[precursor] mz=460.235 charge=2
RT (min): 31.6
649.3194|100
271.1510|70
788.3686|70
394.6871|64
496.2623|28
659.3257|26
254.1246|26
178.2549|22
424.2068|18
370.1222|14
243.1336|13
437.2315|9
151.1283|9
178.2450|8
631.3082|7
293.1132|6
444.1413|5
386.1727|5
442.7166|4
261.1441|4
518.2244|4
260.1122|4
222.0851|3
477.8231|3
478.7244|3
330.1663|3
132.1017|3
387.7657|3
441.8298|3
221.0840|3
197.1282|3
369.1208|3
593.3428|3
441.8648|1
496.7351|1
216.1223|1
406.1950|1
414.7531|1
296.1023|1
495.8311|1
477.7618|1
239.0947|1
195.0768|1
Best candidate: NRPGAYEL (confidence 95%)
Molecular formula: C40H62N12O13
Monoisotopic mass: 918.4559 Da
Explained intensity: 80%
Cleavages seen: 4 of 7
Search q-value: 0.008
Species: Homo sapiens
Measured neutral mass: 918.455 Da
Order not fixed by the main ion series: N1-R2, P3-A5
Fragment matches:
y1	132.1017
y2-H2O	243.1336
b2-NH3	254.1246
y2	261.1441
b2	271.1510
int. YE	293.1132
b6^2+	330.1663
b7-NH3^2+	386.1727
b7^2+	394.6871
y3-H2O	406.1950
y3	424.2068
b5	496.2623
int. PGAYE	518.2244
y6-H2O	631.3082
y6	649.3194
b6	659.3257
b7	788.3686

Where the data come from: The sample material stems from Homo sapiens. The samples were not digested with a protease. The experiment used CID for fragmentation.